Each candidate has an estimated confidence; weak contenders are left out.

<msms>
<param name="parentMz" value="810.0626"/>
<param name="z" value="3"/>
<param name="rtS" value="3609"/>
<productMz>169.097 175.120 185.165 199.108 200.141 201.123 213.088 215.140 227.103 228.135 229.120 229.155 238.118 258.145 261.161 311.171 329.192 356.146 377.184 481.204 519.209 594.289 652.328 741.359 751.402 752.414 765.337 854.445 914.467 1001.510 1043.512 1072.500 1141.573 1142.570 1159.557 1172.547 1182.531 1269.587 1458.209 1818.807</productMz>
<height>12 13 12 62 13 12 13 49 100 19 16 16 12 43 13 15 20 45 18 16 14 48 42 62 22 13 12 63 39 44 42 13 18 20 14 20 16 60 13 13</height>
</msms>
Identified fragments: 199.11 is internal TP | 201.12 is internal VE-CO | 227.10 is internal PE | 229.12 is internal VE | 258.15 is y(2)-H2O | 261.16 is internal LF | 356.15 is internal PEE | 377.18 is internal YVN | 481.20 is b(4) | 519.21 is internal PEEY | 594.29 is b(5) | 652.33 is y(5) | 741.36 is b(6) | 751.40 is y(6) | 854.45 is b(7) | 914.47 is y(7) | 1001.51 is b(8) | 1043.51 is y(8) | 1141.57 is b(10)-H2O | 1142.57 is b(10)-H2O 13C | 1159.56 is b(10) | 1172.55 is y(9) | 1269.59 is y(10)
Call: EDVHLFLFGTPEEYVNYVEK (prob. 99%)
Molecular formula: C114H162N24O35; Calculated mass: 2427.1634 Da; Protein: ABPA2 (Scgb1b2, O35176); Location: 31-50; Taxon: Mus musculus

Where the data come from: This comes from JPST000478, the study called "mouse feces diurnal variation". Species of origin: Mus musculus. Sample conditions: material: feces. Digestion enzyme: trypsin. Measurements were performed with Q Exactive as the instrument.